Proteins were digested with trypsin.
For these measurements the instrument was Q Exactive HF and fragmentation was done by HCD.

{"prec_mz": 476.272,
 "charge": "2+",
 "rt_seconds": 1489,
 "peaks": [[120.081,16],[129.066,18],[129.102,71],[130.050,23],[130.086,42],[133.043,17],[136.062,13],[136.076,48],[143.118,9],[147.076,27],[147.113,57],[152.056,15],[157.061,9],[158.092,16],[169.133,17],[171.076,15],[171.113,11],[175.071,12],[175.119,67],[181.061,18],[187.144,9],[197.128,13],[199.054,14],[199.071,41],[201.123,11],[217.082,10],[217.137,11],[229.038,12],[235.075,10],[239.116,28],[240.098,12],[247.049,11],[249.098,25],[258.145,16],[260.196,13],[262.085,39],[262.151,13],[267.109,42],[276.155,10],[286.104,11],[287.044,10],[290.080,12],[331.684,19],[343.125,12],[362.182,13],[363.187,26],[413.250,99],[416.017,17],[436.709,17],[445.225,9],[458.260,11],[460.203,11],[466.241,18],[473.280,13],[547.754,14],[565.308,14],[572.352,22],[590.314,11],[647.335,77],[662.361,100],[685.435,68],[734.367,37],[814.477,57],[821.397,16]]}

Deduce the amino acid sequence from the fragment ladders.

Precursor record: m/z 476.272 | charge 2+ | neutral mass 950.529 Da.

We read the y series from the C-terminus, starting from water plus a proton (19.018):
y1 175.119: +156.101 = R
y ion 473.280: +298.161 = an unread stretch
y ion 572.352: +99.072 = V
y ion 685.435: +113.083 = L/I
y ion 814.477: +129.042 = E
Beyond the last y ion, up to the whole peptide (MH+): 137.06 = H

From these steps alone: HELV(298.161 Da)R. I and L are not distinguished.

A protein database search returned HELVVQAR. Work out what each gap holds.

VQA accounts for the 298.161 gap (calc. 298.164).
Whole peptide: calculated 950.530 Da, measured 950.529.

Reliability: near certain, 99%
Annotated peaks: {"158.092": "y1-NH3", "175.119": "y1", "239.116": "a2", "249.098": "b2-H2O", "267.109": "b2", "362.182": "b3-H2O", "473.280": "y4", "572.352": "y5", "685.435": "y6", "814.477": "y7"}